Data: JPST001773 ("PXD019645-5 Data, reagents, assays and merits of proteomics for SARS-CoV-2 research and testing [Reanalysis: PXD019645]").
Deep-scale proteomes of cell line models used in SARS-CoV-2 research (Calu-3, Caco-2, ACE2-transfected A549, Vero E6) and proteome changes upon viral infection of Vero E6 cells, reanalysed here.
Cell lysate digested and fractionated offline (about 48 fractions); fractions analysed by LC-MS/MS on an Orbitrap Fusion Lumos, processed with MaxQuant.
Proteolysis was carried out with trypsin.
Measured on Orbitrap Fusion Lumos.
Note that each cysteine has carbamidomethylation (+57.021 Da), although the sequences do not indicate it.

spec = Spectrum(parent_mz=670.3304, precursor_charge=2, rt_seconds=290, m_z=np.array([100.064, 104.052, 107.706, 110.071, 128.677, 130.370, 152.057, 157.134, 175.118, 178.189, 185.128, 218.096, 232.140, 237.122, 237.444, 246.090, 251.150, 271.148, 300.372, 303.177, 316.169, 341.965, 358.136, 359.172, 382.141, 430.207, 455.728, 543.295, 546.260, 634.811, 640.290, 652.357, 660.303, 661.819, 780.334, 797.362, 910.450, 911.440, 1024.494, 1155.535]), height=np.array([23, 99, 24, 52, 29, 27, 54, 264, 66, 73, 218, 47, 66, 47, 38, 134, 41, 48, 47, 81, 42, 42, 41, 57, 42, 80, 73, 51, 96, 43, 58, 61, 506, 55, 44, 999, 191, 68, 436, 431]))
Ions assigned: 175.118 y1 +R; 232.140 y2 +G; 303.177 y3 +A; 546.260 y5 +NE; 660.303 y6 +N; 797.362 y7 +H; 910.450 y8 +L; 455.728 y8^2; 1024.494 y9 +N; 1155.535 y10 +M; 634.811 y11^2 +L; 185.128 b2 +AL; 316.169 b3 +M; 430.207 b4 +N; 543.295 b5 +L; 780.334 y7-NH3; 157.134 a2; 661.819 p-NH3^2; 218.096 internal-MN-CO; 246.090 internal-MN; 251.150 internal-LH; 358.136 internal-NNE; 359.172 internal-LMN; 104.052 imm. M; 110.071 imm. H
Best hit: ALMNLHNNEAGR 99%
Mods: none
Formula: C54H90N20O18S
Precursor error: -0.0 ppm
Matched intensity: 86%
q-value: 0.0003
Precursor neutral mass: 1338.646 Da
Residues whose order the peaks leave open: N8-E9